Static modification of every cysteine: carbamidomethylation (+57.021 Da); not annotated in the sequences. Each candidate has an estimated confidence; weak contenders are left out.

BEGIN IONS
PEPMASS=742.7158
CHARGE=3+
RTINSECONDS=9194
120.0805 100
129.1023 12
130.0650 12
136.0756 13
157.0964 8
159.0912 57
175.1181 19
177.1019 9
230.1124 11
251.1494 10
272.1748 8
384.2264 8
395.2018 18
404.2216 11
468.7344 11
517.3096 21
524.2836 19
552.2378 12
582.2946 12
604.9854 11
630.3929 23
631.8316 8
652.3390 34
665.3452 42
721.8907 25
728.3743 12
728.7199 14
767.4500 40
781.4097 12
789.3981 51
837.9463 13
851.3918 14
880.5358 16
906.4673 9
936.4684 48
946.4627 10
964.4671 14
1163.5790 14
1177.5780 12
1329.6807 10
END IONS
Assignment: (+43.01)-LEEHLEGIVNIFHQYSVR
Probability correct: 0.80
Close rivals: none
Observed mass: 2225.126 Da
Ions assigned:
175.1181	y1
524.2836	y4
652.3390	y5
789.3981	y6
395.2018	y6^2
936.4684	y7
468.7344	y7^2
1163.5790	y9
582.2946	y9^2
631.8316	y10^2
781.4097	y13^2
837.9463	y14^2
906.4673	y15^2
157.0964	b1
552.2378	b4
851.3918	b7
964.4671	b8
1177.5780	b10
946.4627	b8-18
129.1023	a1
251.1494	int. HL
120.0805	F immonium
136.0756	Y immonium

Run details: Sample: Homo sapiens. The sample: material: L-PRF conditioned medium; extract: conditioned medium, 3 kDa ultrafiltration. Digestion was done with trypsin. Measured on LTQ Orbitrap Elite (HCD).